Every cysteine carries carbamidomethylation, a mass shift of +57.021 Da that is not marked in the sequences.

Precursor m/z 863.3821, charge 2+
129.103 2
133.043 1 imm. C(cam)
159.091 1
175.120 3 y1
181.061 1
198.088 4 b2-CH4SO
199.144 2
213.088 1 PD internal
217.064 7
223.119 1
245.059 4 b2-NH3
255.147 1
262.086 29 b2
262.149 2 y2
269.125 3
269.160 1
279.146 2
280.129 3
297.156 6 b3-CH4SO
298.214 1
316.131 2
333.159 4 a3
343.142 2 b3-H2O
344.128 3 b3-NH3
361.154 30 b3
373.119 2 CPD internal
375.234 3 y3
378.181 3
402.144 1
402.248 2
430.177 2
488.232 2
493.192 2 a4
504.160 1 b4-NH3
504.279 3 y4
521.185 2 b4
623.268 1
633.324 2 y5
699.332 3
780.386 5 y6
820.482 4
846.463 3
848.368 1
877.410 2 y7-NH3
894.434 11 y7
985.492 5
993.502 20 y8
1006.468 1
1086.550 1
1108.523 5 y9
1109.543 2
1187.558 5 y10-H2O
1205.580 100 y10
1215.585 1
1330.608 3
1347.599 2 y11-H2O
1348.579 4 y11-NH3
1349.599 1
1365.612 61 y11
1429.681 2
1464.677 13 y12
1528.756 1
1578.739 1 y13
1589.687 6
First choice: M[Oxidation]NVCPDVNFEELSR
How sure: confident
Other contenders: none
Modifications: oxidation on M1 | Elemental formula: C71H112N20O26S2 | Theoretical neutral mass: 1724.7498 Da | Share of listed intensity explained: 82% | Measured neutral mass: 1724.750 Da

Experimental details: The study covers Spodoptera frugiperda and Trichoplusia ni. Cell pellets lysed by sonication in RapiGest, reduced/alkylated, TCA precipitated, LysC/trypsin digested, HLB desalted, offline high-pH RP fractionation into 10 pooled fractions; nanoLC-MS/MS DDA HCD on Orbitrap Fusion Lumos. Recorded for this sample: strain: High Five; material: cells; extract: tryptic peptides, high pH reversed-phase prefractionated; method: MaxQuant Andromeda peak list, HCD FTMS. The proteins were cleaved with trypsin. Fragments with a clear isotope pattern were recalculated as singly charged ions.